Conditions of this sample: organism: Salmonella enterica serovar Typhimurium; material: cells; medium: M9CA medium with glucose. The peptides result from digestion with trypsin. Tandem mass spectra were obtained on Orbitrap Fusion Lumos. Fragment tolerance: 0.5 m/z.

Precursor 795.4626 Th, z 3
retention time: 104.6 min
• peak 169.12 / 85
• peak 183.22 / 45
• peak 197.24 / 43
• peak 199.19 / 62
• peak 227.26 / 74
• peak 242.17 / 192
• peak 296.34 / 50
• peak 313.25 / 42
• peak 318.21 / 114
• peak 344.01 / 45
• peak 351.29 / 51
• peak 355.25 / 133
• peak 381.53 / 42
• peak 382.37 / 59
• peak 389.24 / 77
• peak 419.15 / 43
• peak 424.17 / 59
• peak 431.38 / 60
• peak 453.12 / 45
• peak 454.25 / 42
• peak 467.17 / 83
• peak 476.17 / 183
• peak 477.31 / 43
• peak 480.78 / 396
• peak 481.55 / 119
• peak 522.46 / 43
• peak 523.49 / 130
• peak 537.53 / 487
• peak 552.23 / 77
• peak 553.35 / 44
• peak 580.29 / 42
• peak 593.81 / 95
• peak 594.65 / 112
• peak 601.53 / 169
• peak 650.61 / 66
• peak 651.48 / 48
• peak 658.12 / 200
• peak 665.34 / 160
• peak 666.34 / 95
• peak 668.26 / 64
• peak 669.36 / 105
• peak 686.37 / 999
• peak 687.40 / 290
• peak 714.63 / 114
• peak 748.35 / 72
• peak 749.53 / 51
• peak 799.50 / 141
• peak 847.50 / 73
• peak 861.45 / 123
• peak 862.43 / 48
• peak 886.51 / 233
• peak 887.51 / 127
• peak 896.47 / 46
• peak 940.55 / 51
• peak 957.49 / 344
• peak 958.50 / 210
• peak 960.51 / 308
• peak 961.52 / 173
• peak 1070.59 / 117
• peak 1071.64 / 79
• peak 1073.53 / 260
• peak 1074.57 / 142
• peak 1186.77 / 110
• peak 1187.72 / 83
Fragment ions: 183.22 [a2]; 318.21 [y3]; 389.24 [y4]; 419.15 [b4]; 431.38 [b8 2+]; 476.17 [y5]; 477.31 [y5 13C]; 480.78 [b9 2+]; 537.53 [b10 2+]; 593.81 [b11 2+]; 658.12 [b12 2+]; 665.34 [b6]; 668.26 [y7-H2O]; 669.36 [y7-NH3]; 686.37 [y7]; 687.40 [y7 13C]; 714.63 [b13 2+]; 799.50 [y8]; 861.45 [b8]; 862.43 [b8 13C]; 886.51 [y9]; 887.51 [y9 13C]; 940.55 [y10-NH3]; 957.49 [y10]; 958.50 [y10 13C]; 960.51 [b9]; 961.52 [b9 13C]; 1070.59 [y11]; 1071.64 [y11 13C]; 1073.53 [b10]; 1074.57 [b10 13C]; 1186.77 [b11]; 1187.72 [b11 13C]
Ranked matches:
1. LPAHM[+15.9949]VPVVLLQLASLPLSANGK, firm, 99%
Mods: oxidation on M5 | Chemical formula: C109H186N28O29S | Intensity explained: 72% | Neutral mass: 2383.366 Da